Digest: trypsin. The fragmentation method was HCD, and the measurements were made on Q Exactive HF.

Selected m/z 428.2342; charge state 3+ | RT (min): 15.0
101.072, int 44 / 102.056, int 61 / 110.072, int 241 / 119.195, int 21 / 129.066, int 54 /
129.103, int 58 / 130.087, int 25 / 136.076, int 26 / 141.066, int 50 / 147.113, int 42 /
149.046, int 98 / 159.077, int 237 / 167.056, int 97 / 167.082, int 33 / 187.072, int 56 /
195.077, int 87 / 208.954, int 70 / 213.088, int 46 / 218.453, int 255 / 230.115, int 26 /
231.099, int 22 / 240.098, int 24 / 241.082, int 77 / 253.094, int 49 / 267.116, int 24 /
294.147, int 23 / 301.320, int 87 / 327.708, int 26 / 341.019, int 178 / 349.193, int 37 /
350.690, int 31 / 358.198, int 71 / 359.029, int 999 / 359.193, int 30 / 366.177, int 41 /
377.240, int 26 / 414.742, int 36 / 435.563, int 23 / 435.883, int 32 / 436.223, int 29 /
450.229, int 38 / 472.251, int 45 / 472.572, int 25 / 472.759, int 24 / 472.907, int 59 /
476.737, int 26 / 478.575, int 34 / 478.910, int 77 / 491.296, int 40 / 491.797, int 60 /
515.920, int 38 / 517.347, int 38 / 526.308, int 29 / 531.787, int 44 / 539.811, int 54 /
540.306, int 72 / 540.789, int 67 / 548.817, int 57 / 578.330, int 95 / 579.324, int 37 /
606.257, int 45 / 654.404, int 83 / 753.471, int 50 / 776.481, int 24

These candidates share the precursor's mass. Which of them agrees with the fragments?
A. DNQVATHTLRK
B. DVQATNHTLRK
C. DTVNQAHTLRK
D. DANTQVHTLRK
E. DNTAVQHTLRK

Choice D (DANTQVHTLRK).

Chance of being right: 0.99
Marked peaks:
- 101.072: Q immonium
- 110.072: H immonium
- 129.103: y1-H2O
- 130.087: y1-NH3
- 147.113: y1
- 159.077: a2
- 187.072: b2
- 327.708: y5++
- 377.240: y6++
- 491.797: y8++
- 517.347: y4
- 539.811: y9-H2O++
- 540.306: y9-NH3++
- 548.817: y9++
- 654.404: y5
- 753.471: y6